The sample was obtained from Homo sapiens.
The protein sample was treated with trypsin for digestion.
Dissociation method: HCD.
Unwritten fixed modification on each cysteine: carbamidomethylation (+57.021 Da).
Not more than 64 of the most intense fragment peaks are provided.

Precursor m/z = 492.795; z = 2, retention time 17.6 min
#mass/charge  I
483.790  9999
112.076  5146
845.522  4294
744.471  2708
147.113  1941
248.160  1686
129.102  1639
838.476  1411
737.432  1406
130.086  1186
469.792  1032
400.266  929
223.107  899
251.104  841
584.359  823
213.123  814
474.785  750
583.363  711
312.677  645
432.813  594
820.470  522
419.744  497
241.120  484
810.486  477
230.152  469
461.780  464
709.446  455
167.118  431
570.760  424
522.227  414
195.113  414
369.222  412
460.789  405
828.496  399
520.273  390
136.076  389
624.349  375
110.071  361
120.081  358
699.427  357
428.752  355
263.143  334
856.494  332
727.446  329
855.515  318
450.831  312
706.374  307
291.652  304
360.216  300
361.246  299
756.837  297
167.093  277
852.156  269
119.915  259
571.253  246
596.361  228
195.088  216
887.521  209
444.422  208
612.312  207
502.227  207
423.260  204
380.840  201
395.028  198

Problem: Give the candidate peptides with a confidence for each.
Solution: [+42.0106]-PTQRVLTK
Probability: 0.99

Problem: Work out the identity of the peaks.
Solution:
483.790 → p-H2O 2+
112.076 → a(1)
845.522 → y(7)
744.471 → y(6)
147.113 → y(1)
248.160 → y(2)
129.102 → y(1)-H2O
838.476 → b(7)
737.432 → b(6)
130.086 → y(1)-NH3
223.107 → b(2)-H2O
213.123 → a(2)
312.677 → b(5) 2+
820.470 → b(7)-H2O
419.744 → b(7) 2+
241.120 → b(2)
810.486 → a(7)
230.152 → y(2)-H2O
369.222 → b(6) 2+
828.496 → y(7)-NH3
624.349 → b(5)
263.143 → b(4) 2+
727.446 → y(6)-NH3
360.216 → b(6)-H2O 2+
361.246 → y(3)
423.260 → y(7) 2+